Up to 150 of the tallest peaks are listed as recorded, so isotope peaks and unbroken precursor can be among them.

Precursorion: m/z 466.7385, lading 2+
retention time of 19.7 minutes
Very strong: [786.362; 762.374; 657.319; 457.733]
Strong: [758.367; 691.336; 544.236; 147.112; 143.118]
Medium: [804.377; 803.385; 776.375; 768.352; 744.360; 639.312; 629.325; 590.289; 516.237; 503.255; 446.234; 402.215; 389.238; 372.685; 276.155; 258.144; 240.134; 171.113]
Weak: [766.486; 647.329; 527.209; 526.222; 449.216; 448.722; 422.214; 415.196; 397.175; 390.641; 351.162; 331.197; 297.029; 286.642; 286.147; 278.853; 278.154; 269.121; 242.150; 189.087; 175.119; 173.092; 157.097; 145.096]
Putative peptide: EREEIEK
Confidence: 85%
Other contenders: something unlisted [15%]
Calculated monoisotopic mass: 931.4611 Da; Error: +1.5 ppm; Intensity explained: 64%; Backbone bonds with an ion: 6 of 6; Neutral mass: 931.462 Da; Residues whose order the peaks leave open: none
Peak labels: y_1+ 147.112, y_2-H2O+ 258.144, b_2-NH3+ 269.121, y_2+ 276.155, b_2+ 286.147, y_3+ 389.238, y_6++ 402.215, b_3+ 415.196, parent-H2O++ 457.733, a_4+ 516.237, b_4-H2O+ 526.222, b_4-NH3+ 527.209, b_4+ 544.236, a_5+ 629.325, b_5-H2O+ 639.312, y_5+ 647.329, b_5+ 657.319, a_6+ 758.367, b_6-H2O+ 768.352, b_6+ 786.362

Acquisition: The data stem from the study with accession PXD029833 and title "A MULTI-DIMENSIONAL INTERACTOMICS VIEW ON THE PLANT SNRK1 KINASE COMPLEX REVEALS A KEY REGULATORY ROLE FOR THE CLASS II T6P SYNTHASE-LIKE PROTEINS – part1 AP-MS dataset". The material is from Arabidopsis thaliana. Protein digestion was performed with trypsin.